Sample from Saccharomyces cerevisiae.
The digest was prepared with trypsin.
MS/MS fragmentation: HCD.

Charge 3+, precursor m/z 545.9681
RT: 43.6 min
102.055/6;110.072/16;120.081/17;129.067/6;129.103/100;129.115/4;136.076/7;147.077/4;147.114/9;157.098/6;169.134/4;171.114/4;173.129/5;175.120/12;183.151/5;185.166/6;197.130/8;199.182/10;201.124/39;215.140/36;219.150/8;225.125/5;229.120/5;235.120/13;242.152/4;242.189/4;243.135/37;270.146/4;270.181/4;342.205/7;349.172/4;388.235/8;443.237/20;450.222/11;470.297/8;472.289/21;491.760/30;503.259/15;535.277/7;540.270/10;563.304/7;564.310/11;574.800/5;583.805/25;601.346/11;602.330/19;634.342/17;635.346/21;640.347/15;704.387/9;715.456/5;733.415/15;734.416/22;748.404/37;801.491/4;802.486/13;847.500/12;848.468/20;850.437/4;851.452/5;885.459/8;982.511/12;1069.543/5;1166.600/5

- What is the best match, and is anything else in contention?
  * DLKLPSPHFEPTVR [near certain, 99%]

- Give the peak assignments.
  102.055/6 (immonium E);110.072/16 (immonium H);120.081/17 (immonium F);129.067/6 (?);129.103/100 (?);129.115/4 (immonium R);136.076/7 (?);147.077/4 (?);147.114/9 (?);157.098/6 (?);169.134/4 (?);171.114/4 (?);173.129/5 (?);175.120/12 (y1);183.151/5 (?);185.166/6 (?);197.130/8 (?);199.182/10 (?);201.124/39 (a2);215.140/36 (?);219.150/8 (?);225.125/5 (?);229.120/5 (b2);235.120/13 (?);242.152/4 (?);242.189/4 (?);243.135/37 (?);270.146/4 (?);270.181/4 (?);342.205/7 (?);349.172/4 (?);388.235/8 (?);443.237/20 (y7(2+));450.222/11 (?);470.297/8 (b4);472.289/21 (y4);491.760/30 (y8(2+));503.259/15 (?);535.277/7 (y9(2+));540.270/10 (?);563.304/7 (?);564.310/11 (?);574.800/5 (y10-H2O(2+));583.805/25 (y10(2+));601.346/11 (?);602.330/19 (?);634.342/17 (?);635.346/21 (?);640.347/15 (y11(2+));704.387/9 (y12(2+));715.456/5 (?);733.415/15 (b7-H2O);734.416/22 (b7-NH3);748.404/37 (y6);801.491/4 (?);802.486/13 (?);847.500/12 (?);848.468/20 (?);850.437/4 (?);851.452/5 (?);885.459/8 (y7);982.511/12 (y8);1069.543/5 (y9);1166.600/5 (y10)
Probable second peptide in the scan: LEVFVDGGVR (2+), giving 243.135 b2 | 342.205 b3 | 388.235 y4 | 503.259 y5 | 602.330 y6 | 848.468 y8